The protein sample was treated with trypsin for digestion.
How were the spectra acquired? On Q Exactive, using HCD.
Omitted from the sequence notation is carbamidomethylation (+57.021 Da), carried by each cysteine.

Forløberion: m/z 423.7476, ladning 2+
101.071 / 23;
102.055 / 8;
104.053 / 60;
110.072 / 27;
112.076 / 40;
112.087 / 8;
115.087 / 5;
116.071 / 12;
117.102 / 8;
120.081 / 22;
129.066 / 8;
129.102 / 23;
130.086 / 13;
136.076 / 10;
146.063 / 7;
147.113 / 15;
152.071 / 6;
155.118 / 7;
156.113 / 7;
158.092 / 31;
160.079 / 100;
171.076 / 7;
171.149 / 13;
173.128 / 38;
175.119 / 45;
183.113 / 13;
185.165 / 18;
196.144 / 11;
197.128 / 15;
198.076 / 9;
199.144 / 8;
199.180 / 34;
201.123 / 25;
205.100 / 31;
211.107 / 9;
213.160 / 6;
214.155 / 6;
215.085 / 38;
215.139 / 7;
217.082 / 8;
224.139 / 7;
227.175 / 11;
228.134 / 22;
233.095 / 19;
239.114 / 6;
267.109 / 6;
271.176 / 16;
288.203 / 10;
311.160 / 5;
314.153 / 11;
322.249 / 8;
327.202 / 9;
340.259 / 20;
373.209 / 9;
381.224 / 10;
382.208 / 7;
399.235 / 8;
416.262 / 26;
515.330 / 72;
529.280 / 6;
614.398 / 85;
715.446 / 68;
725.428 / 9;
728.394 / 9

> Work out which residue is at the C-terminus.
Arginine (R).

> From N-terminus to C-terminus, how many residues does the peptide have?
It contains 7 residues.

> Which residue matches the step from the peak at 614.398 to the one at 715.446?
The match is threonine (T): gap 101.048, residue mass 101.048.

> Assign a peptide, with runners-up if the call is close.
- MTVVQLR [high, 99%]

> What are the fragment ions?
m/z 614.398: y5
m/z 515.330: y4
m/z 715.446: y6
m/z 104.053: imm M
m/z 175.119: y1
m/z 173.128: internal TV-CO
m/z 215.085: b2-H2O
m/z 205.100: a2
m/z 158.092: y1-NH3
m/z 416.262: y3
m/z 201.123: internal TV
m/z 101.071: imm Q
m/z 228.134: internal VQ
m/z 233.095: b2
m/z 271.176: y2-NH3
m/z 183.113: internal TV-H2O
m/z 171.149: internal VV-CO
m/z 314.153: b3-H2O
m/z 288.203: y2
m/z 327.202: internal VVQ
m/z 199.144: internal VV
m/z 399.235: y3-NH3
m/z 112.087: imm R-NH3

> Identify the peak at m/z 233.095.
m/z 233.095 = b2; the first 2 residues (MT), charge 1+.

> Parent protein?
Bm10834 (Bm10834, A0A0K0IPP2), residues 9 to 15.

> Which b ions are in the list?
b2.